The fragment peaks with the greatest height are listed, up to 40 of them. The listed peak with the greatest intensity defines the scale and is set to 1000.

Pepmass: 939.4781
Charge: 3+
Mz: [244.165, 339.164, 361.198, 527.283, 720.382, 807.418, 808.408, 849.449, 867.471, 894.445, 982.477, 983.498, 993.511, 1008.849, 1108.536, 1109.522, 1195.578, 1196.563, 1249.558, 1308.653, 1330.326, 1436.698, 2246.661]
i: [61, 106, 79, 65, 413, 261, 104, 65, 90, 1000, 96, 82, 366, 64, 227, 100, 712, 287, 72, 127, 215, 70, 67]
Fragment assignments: 244.165 (a3), 361.198 (y2), 527.283 (int(PSTLQ)), 720.382 (y5), 807.418 (y6), 849.449 (b8-H2O), 867.471 (b8), 894.445 (y7), 982.477 (b9), 993.511 (y8), 1108.536 (y9), 1195.578 (y10), 1308.653 (y11), 1436.698 (y12)
Leading candidate: IGTSVYFVDPSTLQISDVSSPVYWR, 0.90
Modified residues: none
Precursor error: +2.0 ppm
Bonds covered: 11 of 24
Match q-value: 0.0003
Measured neutral mass: 2815.412 Da
Residues the ladder does not order: I1-V8, P10-L13, P21-Y23, W24-R25

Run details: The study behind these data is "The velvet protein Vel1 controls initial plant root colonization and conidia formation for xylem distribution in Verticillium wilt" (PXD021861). The origin of the sample is Verticillium dahliae JR2. Proteins were cut into peptides with trypsin. Source instrument: Q Exactive HF. Note that fragments of known charge are reported as if singly charged.